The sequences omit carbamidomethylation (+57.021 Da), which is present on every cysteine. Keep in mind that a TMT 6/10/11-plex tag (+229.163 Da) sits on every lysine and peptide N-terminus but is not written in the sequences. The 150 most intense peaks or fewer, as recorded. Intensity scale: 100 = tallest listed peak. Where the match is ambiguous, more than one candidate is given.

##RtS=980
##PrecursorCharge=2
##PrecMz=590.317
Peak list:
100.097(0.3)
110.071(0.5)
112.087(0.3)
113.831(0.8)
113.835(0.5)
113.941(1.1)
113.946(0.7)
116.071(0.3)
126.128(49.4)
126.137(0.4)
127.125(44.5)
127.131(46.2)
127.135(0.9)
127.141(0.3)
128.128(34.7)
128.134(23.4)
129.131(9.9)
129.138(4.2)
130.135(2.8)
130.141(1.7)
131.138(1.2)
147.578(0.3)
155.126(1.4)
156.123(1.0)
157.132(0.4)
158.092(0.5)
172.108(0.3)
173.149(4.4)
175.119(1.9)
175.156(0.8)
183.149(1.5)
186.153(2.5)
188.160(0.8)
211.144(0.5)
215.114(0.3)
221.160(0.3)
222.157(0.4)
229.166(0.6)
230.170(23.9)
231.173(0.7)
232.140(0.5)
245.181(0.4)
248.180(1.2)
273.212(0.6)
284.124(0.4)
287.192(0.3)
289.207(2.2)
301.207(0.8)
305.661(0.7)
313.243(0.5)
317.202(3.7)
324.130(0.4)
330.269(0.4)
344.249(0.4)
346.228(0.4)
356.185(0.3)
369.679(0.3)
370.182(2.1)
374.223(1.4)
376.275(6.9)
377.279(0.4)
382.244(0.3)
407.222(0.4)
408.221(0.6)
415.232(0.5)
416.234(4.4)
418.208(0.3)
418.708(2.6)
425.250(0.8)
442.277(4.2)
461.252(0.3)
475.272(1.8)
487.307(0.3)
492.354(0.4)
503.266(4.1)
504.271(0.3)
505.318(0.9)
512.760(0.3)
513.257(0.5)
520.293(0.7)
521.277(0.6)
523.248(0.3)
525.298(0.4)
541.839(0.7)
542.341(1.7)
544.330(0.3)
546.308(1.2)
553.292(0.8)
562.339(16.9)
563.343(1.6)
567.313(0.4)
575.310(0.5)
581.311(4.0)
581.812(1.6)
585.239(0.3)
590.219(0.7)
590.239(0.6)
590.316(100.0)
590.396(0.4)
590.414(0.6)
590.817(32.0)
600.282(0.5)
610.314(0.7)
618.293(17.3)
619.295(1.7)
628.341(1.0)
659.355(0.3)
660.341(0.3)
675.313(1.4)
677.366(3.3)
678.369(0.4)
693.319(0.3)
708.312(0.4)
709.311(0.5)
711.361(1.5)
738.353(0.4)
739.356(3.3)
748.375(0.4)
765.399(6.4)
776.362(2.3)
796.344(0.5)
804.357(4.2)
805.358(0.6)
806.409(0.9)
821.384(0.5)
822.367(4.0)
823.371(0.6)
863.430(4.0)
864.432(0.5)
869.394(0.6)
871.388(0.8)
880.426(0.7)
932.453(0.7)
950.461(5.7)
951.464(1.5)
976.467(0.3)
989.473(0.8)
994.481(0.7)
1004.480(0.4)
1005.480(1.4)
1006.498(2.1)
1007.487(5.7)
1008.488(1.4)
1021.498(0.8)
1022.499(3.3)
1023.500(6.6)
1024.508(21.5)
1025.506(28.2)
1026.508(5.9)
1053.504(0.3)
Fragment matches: tag reporter (126.128), tag reporter (127.125), tag reporter (127.131), tag reporter (127.135), tag reporter (128.128), tag reporter (128.134), tag reporter (129.131), tag reporter (129.138), tag reporter (130.135), tag reporter (130.141), tag reporter (131.138), cleaved tag (230.170), cleaved tag 13C (231.173), a1 (289.207), b1 (317.202), a2 (346.228), b2 (374.223), y1 (376.275), y1 13C (377.279), a3 (475.272), y2-H2O (487.307), b3 (503.266), b3 13C (504.271), y2 (505.318), y3-H2O (544.330), y3 (562.339), y3 13C (563.343), prec-H2O 2+ (581.311), prec-H2O 2+ 13C (581.812), prec 2+ (590.316), prec 2+ 13C (590.817), b4-H2O (600.282), b4 (618.293), b4 13C (619.295), y4-H2O (659.355), y4-NH3 (660.341), b5 (675.313), y4 (677.366), y4 13C (678.369), a6 (776.362), b6 (804.357), b6 13C (805.358), y5 (806.409), y6 (863.430), y6 13C (864.432)
Best match: SGEDGEK [high, 99%]
Chemical formula: C43[13C]8H84N10[15N]2O19 | Calculated mass: 1178.6185 Da | Explained intensity: 73% | Cleavages seen: 6 of 6 | Protein match: Matrin-3 (Matr3, P43244) | Position in protein: 631-637 | Protein's organism: Rattus norvegicus | Precursor neutral mass: 1178.619 Da | Stretches of unproven order: none

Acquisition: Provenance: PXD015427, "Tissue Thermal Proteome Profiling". Origin (species): Rattus norvegicus. Heated tissue or blood lysates processed with modified SP3, trypsin digestion, TMT10 labelling; shotgun LC-MS/MS on Q Exactive and Orbitrap Fusion Lumos. Proteolysis was carried out with trypsin. Ion dissociation was performed by HCD.